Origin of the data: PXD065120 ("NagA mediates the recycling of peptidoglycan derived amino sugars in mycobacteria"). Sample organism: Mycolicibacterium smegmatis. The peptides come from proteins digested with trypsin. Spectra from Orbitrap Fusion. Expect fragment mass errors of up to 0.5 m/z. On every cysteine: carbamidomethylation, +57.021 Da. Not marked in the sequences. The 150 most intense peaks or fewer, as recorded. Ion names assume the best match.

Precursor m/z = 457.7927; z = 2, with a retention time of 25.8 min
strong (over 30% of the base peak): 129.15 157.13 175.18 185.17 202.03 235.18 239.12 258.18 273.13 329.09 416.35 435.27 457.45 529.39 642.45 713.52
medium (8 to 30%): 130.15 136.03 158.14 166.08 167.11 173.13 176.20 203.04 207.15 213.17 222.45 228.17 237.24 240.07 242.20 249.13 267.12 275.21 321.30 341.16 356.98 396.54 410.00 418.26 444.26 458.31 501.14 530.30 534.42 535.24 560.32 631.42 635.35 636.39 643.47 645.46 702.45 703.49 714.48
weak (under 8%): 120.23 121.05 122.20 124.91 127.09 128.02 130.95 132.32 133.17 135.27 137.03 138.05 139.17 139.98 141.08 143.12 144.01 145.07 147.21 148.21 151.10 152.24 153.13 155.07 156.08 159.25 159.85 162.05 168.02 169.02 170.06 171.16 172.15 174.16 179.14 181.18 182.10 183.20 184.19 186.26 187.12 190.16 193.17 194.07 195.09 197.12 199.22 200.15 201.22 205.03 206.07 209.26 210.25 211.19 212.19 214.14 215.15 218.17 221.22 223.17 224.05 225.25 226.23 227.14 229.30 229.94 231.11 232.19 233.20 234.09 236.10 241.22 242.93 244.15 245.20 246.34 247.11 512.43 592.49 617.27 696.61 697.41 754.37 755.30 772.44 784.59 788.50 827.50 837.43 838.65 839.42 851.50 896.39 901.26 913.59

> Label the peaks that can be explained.
175.18 [y1+] | 416.35 [y3+] | 529.39 [y4+] | 642.45 [y5+] | 713.52 [y6+] | 827.50 [y7+] | 202.03 [b2+] | 273.13 [b3+] | 157.13 [y1-H2O+] | 530.30 [y4+ iso1] | 643.47 [y5+ iso1] | 714.48 [y6+ iso1]

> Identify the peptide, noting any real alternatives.
  SNALILKR (prob. 99%)

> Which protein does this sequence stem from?
3'(2'),5-bisphosphonucleoside 3'(2')-phosphohydrolase (cysQ, I7FGK6), residues 43 to 50.

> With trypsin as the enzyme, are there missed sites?
1; cleavage was missed after K7.

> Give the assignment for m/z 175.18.
The ion y1+ accounts for m/z 175.18: the last residue (R), charge 1+.

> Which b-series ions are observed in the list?
b2 and b3.